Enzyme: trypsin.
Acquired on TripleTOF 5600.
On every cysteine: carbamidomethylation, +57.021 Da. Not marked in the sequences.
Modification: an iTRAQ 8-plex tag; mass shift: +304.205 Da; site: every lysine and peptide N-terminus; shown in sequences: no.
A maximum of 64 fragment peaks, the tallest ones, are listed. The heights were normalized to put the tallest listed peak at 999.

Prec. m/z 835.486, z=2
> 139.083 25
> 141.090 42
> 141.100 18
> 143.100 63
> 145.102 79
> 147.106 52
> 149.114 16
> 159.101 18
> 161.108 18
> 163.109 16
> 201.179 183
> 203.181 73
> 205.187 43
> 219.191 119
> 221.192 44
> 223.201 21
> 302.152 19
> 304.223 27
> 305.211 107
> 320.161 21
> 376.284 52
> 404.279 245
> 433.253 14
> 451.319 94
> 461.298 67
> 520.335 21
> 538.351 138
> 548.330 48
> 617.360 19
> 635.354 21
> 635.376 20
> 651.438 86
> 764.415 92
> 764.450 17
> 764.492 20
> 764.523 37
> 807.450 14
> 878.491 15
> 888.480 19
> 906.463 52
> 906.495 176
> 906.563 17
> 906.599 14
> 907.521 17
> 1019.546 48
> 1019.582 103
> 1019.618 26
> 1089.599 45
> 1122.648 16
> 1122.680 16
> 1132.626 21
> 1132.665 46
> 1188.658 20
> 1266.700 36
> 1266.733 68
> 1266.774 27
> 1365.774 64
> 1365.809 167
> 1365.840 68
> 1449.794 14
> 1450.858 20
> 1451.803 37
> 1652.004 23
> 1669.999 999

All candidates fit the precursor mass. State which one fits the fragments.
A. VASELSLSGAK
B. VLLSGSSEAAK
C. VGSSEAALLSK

Selected: C, VGSSEAALLSK. Matched ions (b and y): 3 for A, 3 for B and 15 for C.

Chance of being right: 99%
Fragment annotation:
y1	451.319
y2	538.351
y3	651.438
y4	764.523
y6	906.599
y8	1122.680
y10	1266.733
b1	404.279
b2	461.298
b3	548.330
b4	635.376
b5	764.415
b7	906.495
b8	1019.582
b9	1132.665
b4-H2O	617.360
b7-H2O	888.480
a1	376.284
a3	520.335
a7	878.491
parent	1669.999